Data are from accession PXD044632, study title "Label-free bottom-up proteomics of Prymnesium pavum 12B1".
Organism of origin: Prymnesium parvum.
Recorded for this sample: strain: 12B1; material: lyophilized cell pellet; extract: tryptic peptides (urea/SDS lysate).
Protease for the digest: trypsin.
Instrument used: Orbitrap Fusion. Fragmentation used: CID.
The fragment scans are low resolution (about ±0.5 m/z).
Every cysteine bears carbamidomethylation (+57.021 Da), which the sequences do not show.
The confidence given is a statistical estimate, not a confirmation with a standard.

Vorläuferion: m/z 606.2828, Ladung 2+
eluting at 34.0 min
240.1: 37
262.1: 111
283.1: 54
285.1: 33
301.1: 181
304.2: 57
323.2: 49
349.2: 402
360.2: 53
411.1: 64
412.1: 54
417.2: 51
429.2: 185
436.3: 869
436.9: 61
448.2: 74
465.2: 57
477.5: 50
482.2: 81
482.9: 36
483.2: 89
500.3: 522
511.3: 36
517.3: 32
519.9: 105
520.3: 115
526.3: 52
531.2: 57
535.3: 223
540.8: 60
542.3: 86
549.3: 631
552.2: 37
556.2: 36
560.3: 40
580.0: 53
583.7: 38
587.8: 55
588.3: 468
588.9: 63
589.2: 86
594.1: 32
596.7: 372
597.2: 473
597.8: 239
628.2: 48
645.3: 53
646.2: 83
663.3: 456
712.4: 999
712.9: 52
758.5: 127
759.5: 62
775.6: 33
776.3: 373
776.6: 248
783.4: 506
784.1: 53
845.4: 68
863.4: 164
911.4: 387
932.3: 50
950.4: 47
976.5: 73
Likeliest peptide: DGQQAYLSSSR 99%
Formula: C49H78N16O20; Monoisotopic mass: 1210.5578 Da; Precursor error: -5.6 ppm; Intensity explained: 67%; Bonds covered: 8 of 10; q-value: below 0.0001; Neutral mass: 1210.551 Da
Ions assigned: 712.4 y6, 436.3 y4, 549.3 y5, 500.3 b5, 783.4 y7, 597.2 precursor-H2O^2, 663.3 b6, 349.2 y3, 911.4 y8, 776.3 b7, 429.2 b4, 301.1 b3, 863.4 b8, 520.3 y9^2, 262.1 y2, 483.2 b5-NH3, 646.2 b6-NH3, 482.2 b5-H2O, 845.4 b8-H2O, 411.1 b4-H2O, 531.2 y5-H2O, 283.1 b3-H2O, 645.3 b6-H2O, 950.4 b9